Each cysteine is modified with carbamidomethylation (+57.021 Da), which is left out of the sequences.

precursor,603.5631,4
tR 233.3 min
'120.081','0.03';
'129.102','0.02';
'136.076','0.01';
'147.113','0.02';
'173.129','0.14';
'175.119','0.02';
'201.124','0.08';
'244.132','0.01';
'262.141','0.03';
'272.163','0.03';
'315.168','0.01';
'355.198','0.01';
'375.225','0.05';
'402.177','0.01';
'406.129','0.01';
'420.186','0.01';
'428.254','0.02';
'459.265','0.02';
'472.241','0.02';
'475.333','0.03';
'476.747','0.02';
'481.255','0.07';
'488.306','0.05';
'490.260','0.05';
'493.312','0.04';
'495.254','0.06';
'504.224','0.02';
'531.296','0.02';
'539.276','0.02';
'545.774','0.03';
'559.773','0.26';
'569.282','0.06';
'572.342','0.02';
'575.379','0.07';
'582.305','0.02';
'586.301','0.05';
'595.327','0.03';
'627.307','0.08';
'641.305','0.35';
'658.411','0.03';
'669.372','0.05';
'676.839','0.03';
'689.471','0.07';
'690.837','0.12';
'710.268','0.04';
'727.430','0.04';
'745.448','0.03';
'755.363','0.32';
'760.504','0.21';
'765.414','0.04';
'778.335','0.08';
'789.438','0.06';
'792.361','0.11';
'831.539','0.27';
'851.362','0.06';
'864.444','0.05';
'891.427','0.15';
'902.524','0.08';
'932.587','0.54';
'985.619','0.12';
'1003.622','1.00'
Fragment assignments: imm F 120.08 | y1-H2O 129.10 | imm Y 136.08 | y1 147.11 | y2-H2O 244.13 | y2 262.14 | y3 375.23 | y4 488.31 | b10^2 495.25 | b11^2 559.77 | b12^2 641.31 | b13^2 690.84 | b14^2 755.36 | b8 765.41 | y7 789.44 | y8 902.52
Shortlist:
1) LGGPHGVFSHEYVELTEAIIDK | 0.99
Mods: none; Formula: C110H167N27O34; Share of listed intensity explained: 28%; Cleavages seen: 11 of 21; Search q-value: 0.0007; From protein: Pyrophosphate--fructose 6-phosphate 1-phosphotransferase (BN1205_067980, B9Q857); Location: 169-190; Taxon: Toxoplasma gondii

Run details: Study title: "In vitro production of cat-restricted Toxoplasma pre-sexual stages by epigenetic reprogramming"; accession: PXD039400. Species listed for the study: Homo sapiens and Toxoplasma gondii RH. Sample details: strain: RH AP2XII-1 mAID / AP2XI-2 mAID; material: infected human foreskin fibroblast cells; genotype: AP2XII-1 and AP2XI-2 conditional double knockdown (auxin-inducible degron); treatment: indole-3-acetic acid (AP2 depletion); time: 48 h; medium: DMEM with 10% fetal bovine serum. For digestion, trypsin was used. The instrument was Q Exactive HF.